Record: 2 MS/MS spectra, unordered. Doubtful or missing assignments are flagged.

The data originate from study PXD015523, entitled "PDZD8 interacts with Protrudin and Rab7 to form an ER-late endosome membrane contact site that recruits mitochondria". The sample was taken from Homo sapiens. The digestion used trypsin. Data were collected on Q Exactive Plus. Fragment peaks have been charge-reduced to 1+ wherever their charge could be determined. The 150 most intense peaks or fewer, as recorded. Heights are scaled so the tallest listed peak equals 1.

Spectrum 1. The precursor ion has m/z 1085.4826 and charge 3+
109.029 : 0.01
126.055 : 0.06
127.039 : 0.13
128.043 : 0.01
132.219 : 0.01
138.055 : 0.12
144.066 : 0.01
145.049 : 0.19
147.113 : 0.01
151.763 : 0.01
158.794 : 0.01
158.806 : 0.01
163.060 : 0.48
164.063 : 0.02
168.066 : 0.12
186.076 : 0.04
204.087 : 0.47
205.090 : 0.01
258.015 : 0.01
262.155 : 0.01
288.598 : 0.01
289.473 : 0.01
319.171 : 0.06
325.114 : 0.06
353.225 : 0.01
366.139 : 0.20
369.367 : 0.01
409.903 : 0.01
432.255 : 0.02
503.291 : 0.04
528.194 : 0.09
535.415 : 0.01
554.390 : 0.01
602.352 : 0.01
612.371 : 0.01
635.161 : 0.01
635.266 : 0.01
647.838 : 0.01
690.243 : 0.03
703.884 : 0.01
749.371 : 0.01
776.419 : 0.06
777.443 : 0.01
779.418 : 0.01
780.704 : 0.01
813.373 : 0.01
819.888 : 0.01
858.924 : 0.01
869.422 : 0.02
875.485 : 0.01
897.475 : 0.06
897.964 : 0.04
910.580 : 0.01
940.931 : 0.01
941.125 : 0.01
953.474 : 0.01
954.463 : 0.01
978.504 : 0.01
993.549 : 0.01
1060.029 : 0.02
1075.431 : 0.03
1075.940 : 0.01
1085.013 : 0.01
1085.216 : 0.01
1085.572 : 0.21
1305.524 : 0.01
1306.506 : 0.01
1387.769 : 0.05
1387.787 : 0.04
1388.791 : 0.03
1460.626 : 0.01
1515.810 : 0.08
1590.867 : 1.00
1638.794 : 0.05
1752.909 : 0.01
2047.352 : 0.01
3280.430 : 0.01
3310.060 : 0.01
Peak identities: 138.055 is HexNAc fragment oxonium | 168.066 is HexNAc-2H2O oxonium | 186.076 is HexNAc-H2O oxonium | 204.087 is HexNAc oxonium | 205.090 is HexNAc oxonium 13C | 319.171 is y3 | 366.139 is HexHexNAc oxonium | 432.255 is y4 | 503.291 is y5 | 528.194 is Hex2HexNAc oxonium | 602.352 is y6 | 776.419 is y8 | 897.475 is Y2^2 | 978.504 is Y3^2 | 1387.787 is Y0 | 1388.791 is Y0 13C | 1590.867 is Y1
Putative peptide: ALLTN(HexNAc2Hex9)VSSVALGSR at M+2
Confidence: 0.90
Matched intensity: 57%; Organism: Homo sapiens; Observed mass: 3253.426 Da (M+2 peak); Order taken from the database: A1-V6, G12-R14

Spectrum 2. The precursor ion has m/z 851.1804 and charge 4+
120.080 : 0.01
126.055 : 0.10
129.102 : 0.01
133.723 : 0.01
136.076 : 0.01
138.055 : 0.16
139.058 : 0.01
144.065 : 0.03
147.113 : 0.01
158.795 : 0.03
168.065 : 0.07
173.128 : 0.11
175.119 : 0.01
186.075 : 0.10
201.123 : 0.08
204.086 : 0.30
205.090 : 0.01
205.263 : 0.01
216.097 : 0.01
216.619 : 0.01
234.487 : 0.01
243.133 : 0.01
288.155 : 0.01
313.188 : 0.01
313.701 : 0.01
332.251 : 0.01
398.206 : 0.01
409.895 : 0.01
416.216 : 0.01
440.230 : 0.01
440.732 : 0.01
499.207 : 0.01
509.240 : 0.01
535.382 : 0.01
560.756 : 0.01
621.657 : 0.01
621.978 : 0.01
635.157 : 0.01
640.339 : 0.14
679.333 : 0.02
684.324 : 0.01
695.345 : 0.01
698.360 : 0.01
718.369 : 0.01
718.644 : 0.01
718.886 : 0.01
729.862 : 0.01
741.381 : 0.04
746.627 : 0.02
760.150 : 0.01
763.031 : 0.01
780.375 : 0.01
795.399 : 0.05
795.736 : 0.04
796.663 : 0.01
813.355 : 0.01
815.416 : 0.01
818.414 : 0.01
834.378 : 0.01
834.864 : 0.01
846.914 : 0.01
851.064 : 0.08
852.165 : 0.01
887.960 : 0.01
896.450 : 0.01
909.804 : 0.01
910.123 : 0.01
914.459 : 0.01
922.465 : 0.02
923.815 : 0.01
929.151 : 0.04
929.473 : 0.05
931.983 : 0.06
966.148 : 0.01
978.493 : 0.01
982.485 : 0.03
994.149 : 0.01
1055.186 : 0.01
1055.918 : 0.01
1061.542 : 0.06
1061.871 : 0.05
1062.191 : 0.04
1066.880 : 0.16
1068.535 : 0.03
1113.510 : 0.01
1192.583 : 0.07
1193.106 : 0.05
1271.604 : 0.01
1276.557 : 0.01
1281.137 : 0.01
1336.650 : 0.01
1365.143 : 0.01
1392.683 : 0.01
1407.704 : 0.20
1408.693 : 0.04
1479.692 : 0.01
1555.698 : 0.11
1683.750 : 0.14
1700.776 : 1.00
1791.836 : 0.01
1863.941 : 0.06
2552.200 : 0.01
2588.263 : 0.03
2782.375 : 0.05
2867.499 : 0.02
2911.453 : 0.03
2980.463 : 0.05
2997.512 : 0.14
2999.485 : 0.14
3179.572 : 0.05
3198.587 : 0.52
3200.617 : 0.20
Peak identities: none
Putative peptide: none found
Observed mass: 3400.692 Da